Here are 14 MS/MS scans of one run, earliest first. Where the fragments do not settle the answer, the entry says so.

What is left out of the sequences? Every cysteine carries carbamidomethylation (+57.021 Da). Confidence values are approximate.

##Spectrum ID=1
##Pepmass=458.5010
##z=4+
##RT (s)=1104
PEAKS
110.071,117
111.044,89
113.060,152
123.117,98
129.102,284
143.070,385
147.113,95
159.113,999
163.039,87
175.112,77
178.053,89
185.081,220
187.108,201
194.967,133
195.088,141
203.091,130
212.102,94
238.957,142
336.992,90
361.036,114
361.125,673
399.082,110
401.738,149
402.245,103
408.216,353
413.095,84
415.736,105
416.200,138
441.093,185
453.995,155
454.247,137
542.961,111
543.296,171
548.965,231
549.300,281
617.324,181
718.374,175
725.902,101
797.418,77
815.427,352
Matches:
1. SVGHHLGKSIPTDNQIK [90%]
Fragment annotation:
110.071	immonium H
129.102	y1-18
147.113	y1
159.113	a2
187.108	b2
195.088	int(GH)
408.216	y7(2+)
453.995	parent-18(4+)
454.247	parent-17(4+)
548.965	y15(3+)
549.300	y15(3+)+i
617.324	y5
718.374	y6
725.902	y13(2+)
797.418	y7-18
815.427	y7

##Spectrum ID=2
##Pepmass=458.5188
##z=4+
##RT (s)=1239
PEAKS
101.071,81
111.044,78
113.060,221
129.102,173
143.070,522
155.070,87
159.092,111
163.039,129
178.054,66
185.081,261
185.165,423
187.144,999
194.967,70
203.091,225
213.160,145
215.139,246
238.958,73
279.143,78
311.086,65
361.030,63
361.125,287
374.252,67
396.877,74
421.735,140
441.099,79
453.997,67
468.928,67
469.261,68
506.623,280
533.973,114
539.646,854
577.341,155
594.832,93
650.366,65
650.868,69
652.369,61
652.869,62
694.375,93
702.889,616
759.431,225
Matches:
1. TLVITDKEKAEKLKQS [90%]
Fragment annotation:
101.071	immonium Q
185.165	int(LV-28)
187.144	a2
213.160	int(LV)
215.139	b2
468.928	y12(3+)
469.261	y12(3+)+i
506.623	y13(3+)
539.646	y14(3+)
577.341	y15(3+)
652.369	y11(2+)
652.869	y11(2+)+i
694.375	y12-17(2+)
702.889	y12(2+)
759.431	y13(2+)

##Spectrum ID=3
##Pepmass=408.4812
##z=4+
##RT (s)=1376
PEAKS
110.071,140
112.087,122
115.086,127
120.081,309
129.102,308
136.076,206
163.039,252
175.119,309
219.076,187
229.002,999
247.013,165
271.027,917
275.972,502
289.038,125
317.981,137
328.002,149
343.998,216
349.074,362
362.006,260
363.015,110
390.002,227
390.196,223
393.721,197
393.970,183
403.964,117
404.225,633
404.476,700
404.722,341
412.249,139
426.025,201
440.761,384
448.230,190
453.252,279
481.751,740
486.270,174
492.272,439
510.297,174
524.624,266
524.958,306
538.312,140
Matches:
1. RAYGFRGPGPQLRR [90%]
Fragment annotation:
112.087	immonium R-17
120.081	immonium F
136.076	immonium Y
175.119	y1
404.225	parent-17(4+)
404.476	parent-17(4+)+i
412.249	y7(2+)
440.761	y8(2+)
448.230	b4
481.751	b9(2+)
486.270	b13(3+)
492.272	y13(3+)
510.297	y9-17(2+)

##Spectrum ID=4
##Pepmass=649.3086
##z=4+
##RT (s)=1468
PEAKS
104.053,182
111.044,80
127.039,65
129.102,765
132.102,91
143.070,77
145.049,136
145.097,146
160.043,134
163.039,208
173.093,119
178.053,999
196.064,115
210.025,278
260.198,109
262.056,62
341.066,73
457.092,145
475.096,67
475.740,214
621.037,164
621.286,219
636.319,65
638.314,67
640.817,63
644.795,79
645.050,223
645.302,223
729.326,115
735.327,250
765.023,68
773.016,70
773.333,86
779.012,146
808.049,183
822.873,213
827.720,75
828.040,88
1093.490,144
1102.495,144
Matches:
1. TAEKRLEGQEEEEDNRDSSMKL [90%]
Fragment annotation:
104.053	immonium M
132.102	y1
145.097	a2
173.093	b2
260.198	y2
475.740	y8(2+)
636.319	b11(2+)
644.795	parent-18(4+)
645.050	parent-17(4+)
645.302	parent-17(4+)+i
735.327	b19(3+)
765.023	y19(3+)
779.012	b20(3+)
808.049	y20(3+)
822.873	b14(2+)
1093.490	b19-18(2+)
1102.495	b19(2+)

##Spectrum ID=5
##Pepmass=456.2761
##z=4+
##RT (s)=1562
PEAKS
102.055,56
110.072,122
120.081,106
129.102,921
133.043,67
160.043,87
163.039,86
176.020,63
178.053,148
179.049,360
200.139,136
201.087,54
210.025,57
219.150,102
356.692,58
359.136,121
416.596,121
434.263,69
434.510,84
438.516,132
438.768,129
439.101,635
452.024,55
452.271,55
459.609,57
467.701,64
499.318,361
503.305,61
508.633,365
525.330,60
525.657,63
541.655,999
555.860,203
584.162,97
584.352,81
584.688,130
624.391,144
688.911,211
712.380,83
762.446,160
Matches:
1. AKVFEHIGKRTPIAVR [90%]
Fragment annotation:
102.055	immonium E
110.072	immonium H
120.081	immonium F
200.139	b2
356.692	b6(2+)
416.596	y11(3+)
438.516	y15(4+)
438.768	y15(4+)+i
452.024	parent-17(4+)
452.271	parent-17(4+)+i
459.609	y12(3+)
499.318	y9(2+)
508.633	y13(3+)
541.655	y14(3+)
555.860	y10(2+)
584.352	y15(3+)
584.688	y15(3+)+i
624.391	y11(2+)
688.911	y12(2+)
712.380	b6
762.446	y13(2+)

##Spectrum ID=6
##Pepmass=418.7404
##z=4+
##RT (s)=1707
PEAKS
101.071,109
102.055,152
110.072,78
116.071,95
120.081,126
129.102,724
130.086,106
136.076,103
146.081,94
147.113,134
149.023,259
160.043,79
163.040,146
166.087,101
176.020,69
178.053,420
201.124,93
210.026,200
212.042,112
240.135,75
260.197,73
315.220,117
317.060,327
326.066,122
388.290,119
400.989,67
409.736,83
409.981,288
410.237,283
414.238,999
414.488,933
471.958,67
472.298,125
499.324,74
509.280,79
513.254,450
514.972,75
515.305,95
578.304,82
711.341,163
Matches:
1. EENRSLKADLQKLK [99%]
Fragment annotation:
101.071	immonium Q
102.055	a1
129.102	y1-18
130.086	y1-17
147.113	y1
201.124	int(SL)
260.197	y2
315.220	y5(2+)
388.290	y3
414.238	parent-18(4+)
414.488	parent-17(4+)
471.958	y12(3+)
472.298	y8(2+)
499.324	y4-17
509.280	b13(3+)
513.254	b9-18(2+)
514.972	y13(3+)
515.305	y13(3+)+i
711.341	b6-18

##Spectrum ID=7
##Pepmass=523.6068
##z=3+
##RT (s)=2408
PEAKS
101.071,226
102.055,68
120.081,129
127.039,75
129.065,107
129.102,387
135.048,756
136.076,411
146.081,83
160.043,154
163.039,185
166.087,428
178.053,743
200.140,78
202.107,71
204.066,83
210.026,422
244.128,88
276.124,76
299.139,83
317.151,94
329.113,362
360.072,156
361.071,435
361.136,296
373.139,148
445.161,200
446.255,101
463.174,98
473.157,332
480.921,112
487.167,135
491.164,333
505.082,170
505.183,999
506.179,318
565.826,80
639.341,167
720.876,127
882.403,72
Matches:
1. GAYM[+15.9949]TKVDLQAKLD [90%]
Fragment annotation:
101.071	a2
129.065	b2
136.076	immonium Y
446.255	y4
480.921	y12(3+)
565.826	y10(2+)
639.341	y11(2+)
720.876	y12(2+)
882.403	b8

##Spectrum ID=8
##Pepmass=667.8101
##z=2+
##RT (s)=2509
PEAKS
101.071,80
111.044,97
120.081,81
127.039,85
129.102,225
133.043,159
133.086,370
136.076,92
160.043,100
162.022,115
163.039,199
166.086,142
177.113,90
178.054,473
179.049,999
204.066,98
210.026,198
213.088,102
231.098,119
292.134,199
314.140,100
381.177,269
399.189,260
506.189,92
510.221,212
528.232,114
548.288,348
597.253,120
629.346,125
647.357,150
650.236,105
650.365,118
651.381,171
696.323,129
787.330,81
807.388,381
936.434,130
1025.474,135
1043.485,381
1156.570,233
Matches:
1. [-17.0265]-QSVTECVKQIC [99%]
Fragment annotation:
101.071	immonium Q
133.043	immonium C(cam)
179.049	y1
213.088	int(TE-18)
231.098	int(TE)
292.134	y2
381.177	b4-18
399.189	b4
510.221	b5-18
528.232	b5
548.288	y4
647.357	y5
787.330	b7
807.388	y6
936.434	y7
1025.474	b9-18
1043.485	b9
1156.570	b10

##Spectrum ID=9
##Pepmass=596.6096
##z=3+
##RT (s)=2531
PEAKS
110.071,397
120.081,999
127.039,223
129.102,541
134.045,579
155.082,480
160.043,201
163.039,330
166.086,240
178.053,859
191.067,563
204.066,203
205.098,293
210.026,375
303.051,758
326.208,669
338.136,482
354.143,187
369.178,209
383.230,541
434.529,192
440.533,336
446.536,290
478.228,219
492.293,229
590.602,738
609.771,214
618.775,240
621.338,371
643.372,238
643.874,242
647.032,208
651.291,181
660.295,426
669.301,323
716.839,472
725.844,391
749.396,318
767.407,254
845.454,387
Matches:
1. ESHAGCEKSLHTLFGD [90%]
Fragment annotation:
110.071	immonium H
120.081	immonium F
134.045	y1
191.067	y2
338.136	y3
354.143	b3
590.602	parent-18(3+)
609.771	b11-18(2+)
618.775	b11(2+)
660.295	b12-18(2+)
669.301	b12(2+)
716.839	b13-18(2+)
725.844	b13(2+)

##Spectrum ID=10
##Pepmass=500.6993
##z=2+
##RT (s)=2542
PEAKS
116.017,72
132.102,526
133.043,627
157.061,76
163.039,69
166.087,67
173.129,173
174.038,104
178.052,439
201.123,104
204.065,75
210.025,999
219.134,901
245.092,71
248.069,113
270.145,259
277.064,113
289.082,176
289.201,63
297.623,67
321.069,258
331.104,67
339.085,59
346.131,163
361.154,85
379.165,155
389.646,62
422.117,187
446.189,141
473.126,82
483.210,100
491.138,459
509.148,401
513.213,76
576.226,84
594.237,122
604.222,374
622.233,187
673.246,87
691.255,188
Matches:
1. CCTSICSL [99%]
Fragment annotation:
132.102	y1
133.043	a1
201.123	y2-18
219.134	y2
248.069	int(CS)
321.069	b2
361.154	y3-18
379.165	y3
422.117	b3
491.138	b4-18
509.148	b4
594.237	a5
604.222	b5-18
622.233	b5

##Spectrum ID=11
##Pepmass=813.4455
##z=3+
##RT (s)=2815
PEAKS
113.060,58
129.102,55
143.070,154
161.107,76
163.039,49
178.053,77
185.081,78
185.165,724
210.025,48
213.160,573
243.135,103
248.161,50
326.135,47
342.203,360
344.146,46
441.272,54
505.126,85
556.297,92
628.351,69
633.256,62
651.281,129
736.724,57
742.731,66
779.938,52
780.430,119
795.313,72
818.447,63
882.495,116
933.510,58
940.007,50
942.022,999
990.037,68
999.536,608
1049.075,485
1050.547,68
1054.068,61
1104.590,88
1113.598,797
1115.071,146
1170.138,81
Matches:
1. VLEVDPNIQAVRTQEKEQIKT [90%]
Fragment annotation:
185.165	a2
213.160	b2
243.135	int(LE)
248.161	y2
326.135	int(EVD-18)
342.203	b3
344.146	int(EVD)
441.272	b4
556.297	b5
742.731	y19(3+)
779.938	y13(2+)
780.430	y20(3+)
933.510	y16-17(2+)
942.022	y16(2+)
999.536	y17(2+)
1049.075	y18(2+)
1104.590	y9
1113.598	y19(2+)
1170.138	y20(2+)

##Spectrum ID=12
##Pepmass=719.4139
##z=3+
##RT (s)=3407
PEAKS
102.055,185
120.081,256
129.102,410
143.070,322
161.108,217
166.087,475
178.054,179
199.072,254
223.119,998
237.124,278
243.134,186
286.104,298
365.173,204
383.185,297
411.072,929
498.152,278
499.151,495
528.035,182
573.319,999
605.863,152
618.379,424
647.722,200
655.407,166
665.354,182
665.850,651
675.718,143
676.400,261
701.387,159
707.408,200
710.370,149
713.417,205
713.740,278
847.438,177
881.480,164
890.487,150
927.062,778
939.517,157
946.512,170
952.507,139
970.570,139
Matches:
1. [+42.0106]-SSSPVNVKKLKVSELKEEL [60%]
Fragment annotation:
102.055	a1
199.072	b2-18
243.134	y2-18
286.104	b3-18
605.863	b11(2+)
618.379	y16(3+)
655.407	b12(2+)
676.400	y18(3+)
713.417	parent-18(3+)
713.740	parent-17(3+)
847.438	y7
927.062	y16(2+)
946.512	y8
952.507	b9-17
970.570	y17(2+)

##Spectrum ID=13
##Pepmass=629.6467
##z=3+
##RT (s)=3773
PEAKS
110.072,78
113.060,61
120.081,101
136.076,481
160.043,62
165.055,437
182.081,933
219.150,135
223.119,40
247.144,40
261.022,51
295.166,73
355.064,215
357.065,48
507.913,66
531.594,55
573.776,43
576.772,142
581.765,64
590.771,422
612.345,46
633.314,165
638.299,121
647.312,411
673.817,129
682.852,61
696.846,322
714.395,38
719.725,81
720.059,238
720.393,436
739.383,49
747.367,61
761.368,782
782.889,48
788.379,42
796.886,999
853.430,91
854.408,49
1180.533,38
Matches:
1. FVNQHLCGSHLVEALY [99%]
Fragment annotation:
110.072	immonium H
120.081	immonium F
136.076	immonium Y
182.081	y1
219.150	a2
247.144	b2
295.166	y2
581.765	b10-18(2+)
590.771	b10(2+)
647.312	b11(2+)
696.846	b12(2+)
739.383	b6
761.368	b13(2+)
788.379	b14-17(2+)
796.886	b14(2+)
853.430	b15(2+)
1180.533	b10

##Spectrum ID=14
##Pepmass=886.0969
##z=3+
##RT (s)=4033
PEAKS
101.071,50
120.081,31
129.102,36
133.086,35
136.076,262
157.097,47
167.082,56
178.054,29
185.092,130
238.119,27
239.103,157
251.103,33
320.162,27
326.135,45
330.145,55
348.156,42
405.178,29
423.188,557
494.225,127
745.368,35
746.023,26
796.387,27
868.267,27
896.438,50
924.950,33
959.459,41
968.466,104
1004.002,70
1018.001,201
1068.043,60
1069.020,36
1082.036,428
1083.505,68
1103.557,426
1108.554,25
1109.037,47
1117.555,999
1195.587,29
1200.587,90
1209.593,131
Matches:
1. [+42.0106]-SFTTRSTFSTNYRSLGSVQAPSYG [90%]
Fragment annotation:
101.071	immonium Q
120.081	immonium F
136.076	immonium Y
157.097	int(PS-28)
167.082	int(PS-18)
185.092	int(PS)
239.103	y2
251.103	int(SY)
326.135	y3
330.145	int(PSY-18)
348.156	int(PSY)
405.178	y4-18
423.188	y4
494.225	y5
796.387	b13(2+)
896.438	b15(2+)
924.950	b16(2+)
959.459	b17-18(2+)
968.466	b17(2+)
1018.001	b18(2+)
1082.036	b19(2+)
1108.554	b20-18(2+)
1109.037	b20-17(2+)
1117.555	b20(2+)
1200.587	b22-18(2+)
1209.593	b22(2+)

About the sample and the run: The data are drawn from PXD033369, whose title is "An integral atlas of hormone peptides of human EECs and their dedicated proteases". Organism of origin: Homo sapiens. Experimental condition: genotype: CPE knockout. Protease: none. Spectra from Orbitrap Exploris 480.